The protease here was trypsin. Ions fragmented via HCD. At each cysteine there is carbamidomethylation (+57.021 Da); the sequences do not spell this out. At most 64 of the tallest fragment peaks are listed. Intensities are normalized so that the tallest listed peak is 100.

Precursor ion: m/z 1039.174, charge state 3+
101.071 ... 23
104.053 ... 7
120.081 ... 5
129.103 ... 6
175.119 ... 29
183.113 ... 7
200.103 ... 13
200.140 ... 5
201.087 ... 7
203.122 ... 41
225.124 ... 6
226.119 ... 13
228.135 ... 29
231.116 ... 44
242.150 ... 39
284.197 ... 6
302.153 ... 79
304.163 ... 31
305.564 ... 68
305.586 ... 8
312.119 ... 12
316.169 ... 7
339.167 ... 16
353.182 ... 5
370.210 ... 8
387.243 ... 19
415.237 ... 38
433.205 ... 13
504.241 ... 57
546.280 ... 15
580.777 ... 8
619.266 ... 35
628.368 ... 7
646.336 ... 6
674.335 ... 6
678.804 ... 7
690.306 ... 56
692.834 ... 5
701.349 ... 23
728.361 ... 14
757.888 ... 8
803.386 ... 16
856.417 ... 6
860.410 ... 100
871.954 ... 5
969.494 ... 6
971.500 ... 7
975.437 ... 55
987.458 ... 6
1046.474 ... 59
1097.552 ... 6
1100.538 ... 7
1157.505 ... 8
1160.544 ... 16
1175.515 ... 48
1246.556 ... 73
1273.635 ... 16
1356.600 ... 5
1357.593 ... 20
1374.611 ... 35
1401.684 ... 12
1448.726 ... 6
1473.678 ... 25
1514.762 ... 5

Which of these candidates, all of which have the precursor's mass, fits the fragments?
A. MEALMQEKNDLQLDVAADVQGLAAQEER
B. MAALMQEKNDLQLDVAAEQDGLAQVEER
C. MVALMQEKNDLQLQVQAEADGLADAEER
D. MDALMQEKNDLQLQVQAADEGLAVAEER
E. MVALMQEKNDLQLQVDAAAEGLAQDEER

C

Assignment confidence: 99%
Matched peaks:
101.071: imm(Q)
104.053: imm(M)
175.119: y1
200.103: internal QA
200.140: internal QV-CO
201.087: internal AE
203.122: a2
228.135: internal QV
231.116: b2
242.150: internal LQ
284.197: internal VAL
302.153: b3
304.163: y2
316.169: internal ALM
370.210: internal QLQ
387.243: a4
415.237: b4
433.205: y3
504.241: y4
546.280: b5
580.777: b10²⁺
619.266: y5
674.335: b6
678.804: y13-H2O²⁺
690.306: y6
692.834: b12-NH3²⁺
701.349: b12²⁺
757.888: b13²⁺
803.386: b7
860.410: y8
975.437: y9
1046.474: y10
1157.505: y11-H2O
1160.544: b10
1175.515: y11
1246.556: y12
1273.635: b11
1356.600: y13-H2O
1357.593: y13-NH3
1374.611: y13
1401.684: b12
1473.678: y14
1514.762: b13